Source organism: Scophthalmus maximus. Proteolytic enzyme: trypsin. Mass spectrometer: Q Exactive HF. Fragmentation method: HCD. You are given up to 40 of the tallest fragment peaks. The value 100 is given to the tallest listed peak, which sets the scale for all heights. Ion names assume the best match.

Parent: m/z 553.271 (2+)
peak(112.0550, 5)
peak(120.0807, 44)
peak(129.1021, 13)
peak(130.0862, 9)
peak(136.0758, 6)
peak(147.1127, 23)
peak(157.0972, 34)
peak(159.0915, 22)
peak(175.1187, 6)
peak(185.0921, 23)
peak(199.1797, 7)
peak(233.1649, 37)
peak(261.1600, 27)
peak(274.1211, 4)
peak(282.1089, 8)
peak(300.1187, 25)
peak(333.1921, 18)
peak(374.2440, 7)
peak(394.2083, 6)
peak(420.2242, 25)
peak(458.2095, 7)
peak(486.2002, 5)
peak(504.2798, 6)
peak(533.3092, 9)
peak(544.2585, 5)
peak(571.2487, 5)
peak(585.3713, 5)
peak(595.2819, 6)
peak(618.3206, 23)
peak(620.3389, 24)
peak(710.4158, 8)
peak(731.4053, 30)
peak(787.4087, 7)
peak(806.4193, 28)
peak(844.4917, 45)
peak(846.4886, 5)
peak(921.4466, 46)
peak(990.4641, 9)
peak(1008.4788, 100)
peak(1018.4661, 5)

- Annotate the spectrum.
  1008.4788 [y8], 921.4466 [y7], 157.0972 [a2], 806.4193 [y6], 420.2242 [y3], 300.1187 [b3], 620.3389 [y5], 147.1127 [y1], 185.0921 [b2], 159.0915 [imm(W)], 333.1921 [y2], 129.1021 [y1-H2O], 130.0862 [y1-NH3], 533.3092 [y4], 990.4641 [y8-H2O], 282.1089 [b3-H2O], 486.2002 [b4], 544.2585 [p-H2O^2+], 274.1211 [internal WS]

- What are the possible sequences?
  PSDWSLSWK, high

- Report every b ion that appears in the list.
  b2, b3 and b4.